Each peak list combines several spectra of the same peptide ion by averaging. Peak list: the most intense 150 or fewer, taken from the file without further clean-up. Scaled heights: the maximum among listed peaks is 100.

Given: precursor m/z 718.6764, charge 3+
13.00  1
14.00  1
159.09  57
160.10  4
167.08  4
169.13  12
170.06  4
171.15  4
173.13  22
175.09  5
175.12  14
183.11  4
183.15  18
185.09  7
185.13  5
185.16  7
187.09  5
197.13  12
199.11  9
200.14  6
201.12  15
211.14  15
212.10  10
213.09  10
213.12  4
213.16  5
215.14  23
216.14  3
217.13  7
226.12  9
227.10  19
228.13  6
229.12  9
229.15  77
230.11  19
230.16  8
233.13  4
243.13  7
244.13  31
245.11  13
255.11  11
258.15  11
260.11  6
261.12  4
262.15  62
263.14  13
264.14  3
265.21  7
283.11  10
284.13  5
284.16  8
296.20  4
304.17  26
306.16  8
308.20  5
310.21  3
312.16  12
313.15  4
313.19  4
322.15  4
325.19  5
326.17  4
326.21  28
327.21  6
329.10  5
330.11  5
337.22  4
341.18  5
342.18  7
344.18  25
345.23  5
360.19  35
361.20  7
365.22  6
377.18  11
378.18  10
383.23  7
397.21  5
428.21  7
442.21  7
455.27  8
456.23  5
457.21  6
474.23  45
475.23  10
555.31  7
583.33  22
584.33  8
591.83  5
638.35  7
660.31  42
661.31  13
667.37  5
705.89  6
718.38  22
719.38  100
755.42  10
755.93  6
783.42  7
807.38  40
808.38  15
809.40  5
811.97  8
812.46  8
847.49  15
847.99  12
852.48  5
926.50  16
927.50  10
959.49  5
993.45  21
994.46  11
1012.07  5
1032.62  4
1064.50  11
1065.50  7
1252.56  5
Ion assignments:
y1 +R	175.12
y2 +S	262.15
y3 +D	377.18
y4 +P	474.23
y5 +W	660.31
y6 +F	807.38
y7 +W	993.45
y8 +A	1064.50
y10 +GM	1252.56
b2 +SL	201.12
b3 +G	258.15
b10	959.49
y4-H2O	456.23
y4-NH3	457.21
y5-NH3 2+	322.15
b2-H2O	183.11
b5-H2O	442.21
a2	173.13
int. GMA	260.11
imm. W	159.09
imm. W isotope	160.10
y4 isotope	475.23
y5 isotope	661.31
y6 isotope	808.38
y6 2nd isotope	809.40
y7 isotope	994.46
y8 isotope	1065.50
Candidates:
1) SLGMALVETGMAWFWPDSR (0.99)
Theoretical neutral mass: 2153.0074 Da
Share of listed intensity explained: 32%
Backbone bonds with an ion: 12 of 18
Order taken from the database: S1-L2, M4-T9

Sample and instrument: The origin of the sample is Escherichia coli. The technique used to fragment the peptides was HCD.